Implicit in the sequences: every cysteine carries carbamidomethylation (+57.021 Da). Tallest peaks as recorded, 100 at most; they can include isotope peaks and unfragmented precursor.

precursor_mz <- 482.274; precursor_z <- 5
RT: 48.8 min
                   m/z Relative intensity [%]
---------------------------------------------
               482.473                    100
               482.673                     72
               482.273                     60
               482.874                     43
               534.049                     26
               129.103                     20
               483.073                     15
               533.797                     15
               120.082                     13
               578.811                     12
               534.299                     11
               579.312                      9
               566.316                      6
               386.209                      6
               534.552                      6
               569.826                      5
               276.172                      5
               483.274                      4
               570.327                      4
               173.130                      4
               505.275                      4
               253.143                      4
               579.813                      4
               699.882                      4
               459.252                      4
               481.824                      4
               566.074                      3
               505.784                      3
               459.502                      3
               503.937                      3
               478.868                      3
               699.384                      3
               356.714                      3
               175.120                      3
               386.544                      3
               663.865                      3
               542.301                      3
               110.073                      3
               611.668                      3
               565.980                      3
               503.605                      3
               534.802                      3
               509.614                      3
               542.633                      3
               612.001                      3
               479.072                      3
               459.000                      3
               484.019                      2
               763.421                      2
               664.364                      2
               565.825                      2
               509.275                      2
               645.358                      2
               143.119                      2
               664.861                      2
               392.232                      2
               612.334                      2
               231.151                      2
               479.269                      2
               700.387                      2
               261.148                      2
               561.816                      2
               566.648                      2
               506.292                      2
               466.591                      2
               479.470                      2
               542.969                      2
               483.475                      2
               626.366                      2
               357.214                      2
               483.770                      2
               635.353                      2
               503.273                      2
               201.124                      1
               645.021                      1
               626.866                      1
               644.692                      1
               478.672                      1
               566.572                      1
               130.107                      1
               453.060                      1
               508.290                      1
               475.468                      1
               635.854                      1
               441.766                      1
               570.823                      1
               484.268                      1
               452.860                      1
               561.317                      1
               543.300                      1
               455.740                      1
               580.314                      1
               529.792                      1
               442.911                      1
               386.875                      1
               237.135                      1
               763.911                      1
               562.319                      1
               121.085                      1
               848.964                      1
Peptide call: FKSIVHAVQAGIFVERMYRR - secure, 99%
PTMs: none
Explained intensity: 72%
Organism: Homo sapiens
Precursor neutral mass: 2406.334 Da
Residues the ladder does not order: S3-I4, R16-R19
Interpreted peaks: 482.473 -> parent^5+i; 482.673 -> parent^5+2i; 482.273 -> parent^5; 482.874 -> parent^5+3i; 120.082 -> immonium F; 578.811 -> y8^2; 579.312 -> y8^2+i; 386.209 -> y8^3; 569.826 -> b11^2; 276.172 -> b2; 570.327 -> b11^2+i; 173.130 -> internal SI-CO; 505.275 -> y7^2; 579.813 -> y8^2+2i; 699.882 -> y11^2+i; 478.868 -> parent-NH3^5; 699.384 -> y11^2; 356.714 -> b6^2; 175.120 -> y1; 386.544 -> y8^3+i; 663.865 -> y10^2; 542.301 -> y13^3; 110.073 -> immonium H; 611.668 -> y15^3; 565.980 -> y14^3; 509.614 -> y12^3+i; 542.633 -> y13^3+i; 612.001 -> y15^3+i; 479.072 -> parent-NH3^5+i; 664.364 -> y10^2+i; 509.275 -> y12^3; 645.358 -> y16^3+2i; 664.861 -> y10^2+2i; 392.232 -> b7^2; 612.334 -> y15^3+2i; 479.269 -> parent-NH3^5+2i; 700.387 -> y11^2+2i; 261.148 -> y5^3; 466.591 -> y11^3; 479.470 -> parent-NH3^5+3i; 542.969 -> y13^3+2i; 626.366 -> b12^2; 357.214 -> b6^2+i; 635.353 -> y9^2; 201.124 -> internal SI; 645.021 -> y16^3+i; 626.866 -> b12^2+i; 644.692 -> y16^3; 478.672 -> parent-H2O^5; 453.060 -> y19^5+i; 635.854 -> y9^2+i; 441.766 -> b8^2; 570.823 -> b11^2+2i; 452.860 -> y19^5; 561.317 -> b11-NH3^2; 543.300 -> y13^3+3i; 455.740 -> y6^2; 580.314 -> y8^2+3i; 442.911 -> y10^3; 386.875 -> y8^3+2i; 237.135 -> internal VH; 121.085 -> immonium F+i

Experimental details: The sample comes from Homo sapiens. Enzyme used for proteolysis: trypsin. Precursor fragmentation: HCD.